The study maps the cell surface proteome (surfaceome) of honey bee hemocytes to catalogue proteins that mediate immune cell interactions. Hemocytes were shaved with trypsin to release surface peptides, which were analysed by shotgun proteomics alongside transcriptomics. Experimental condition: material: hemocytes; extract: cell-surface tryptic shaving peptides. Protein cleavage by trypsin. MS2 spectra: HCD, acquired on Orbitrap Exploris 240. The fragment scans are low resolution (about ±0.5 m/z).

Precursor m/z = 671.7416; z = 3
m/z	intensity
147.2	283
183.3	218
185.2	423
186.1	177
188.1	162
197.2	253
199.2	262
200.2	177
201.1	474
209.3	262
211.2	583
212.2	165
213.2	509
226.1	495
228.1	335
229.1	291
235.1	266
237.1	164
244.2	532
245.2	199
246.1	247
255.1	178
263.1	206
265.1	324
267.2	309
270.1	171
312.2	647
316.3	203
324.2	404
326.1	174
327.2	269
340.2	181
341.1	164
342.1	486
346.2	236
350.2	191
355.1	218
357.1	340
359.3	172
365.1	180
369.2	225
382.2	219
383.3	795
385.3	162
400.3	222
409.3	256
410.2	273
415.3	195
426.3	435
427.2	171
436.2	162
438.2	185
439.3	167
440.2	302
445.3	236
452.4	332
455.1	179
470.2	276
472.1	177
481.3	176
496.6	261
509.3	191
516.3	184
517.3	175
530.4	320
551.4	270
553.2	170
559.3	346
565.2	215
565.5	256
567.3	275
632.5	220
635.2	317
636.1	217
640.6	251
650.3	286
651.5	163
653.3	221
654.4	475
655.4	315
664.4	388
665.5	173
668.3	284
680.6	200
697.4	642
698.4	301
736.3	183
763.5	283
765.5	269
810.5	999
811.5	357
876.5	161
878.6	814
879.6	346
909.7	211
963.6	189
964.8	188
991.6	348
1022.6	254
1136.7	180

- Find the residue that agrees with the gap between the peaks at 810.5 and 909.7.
  The residue mass of valine (V) is 99.1, which matches the gap of 99.2.

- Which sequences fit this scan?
  LDKPVDPLLLVLSNIHVK
Confidence: very high, 99%
Runners-up: none

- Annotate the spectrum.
  147.2 [y1]; 201.1 [a2]; 246.1 [y2]; 340.2 [b3-NH3]; 357.1 [b3]; 383.3 [y3]; 436.2 [b4-H2O]; 496.6 [b9 2+]; 668.3 [b6]; 697.4 [y6]; 698.4 [y6 iso1]; 765.5 [b7]; 810.5 [y7]; 811.5 [y7 iso1]; 878.6 [b8]; 879.6 [b8 iso1]; 909.7 [y8]; 991.6 [b9]; 1022.6 [y9]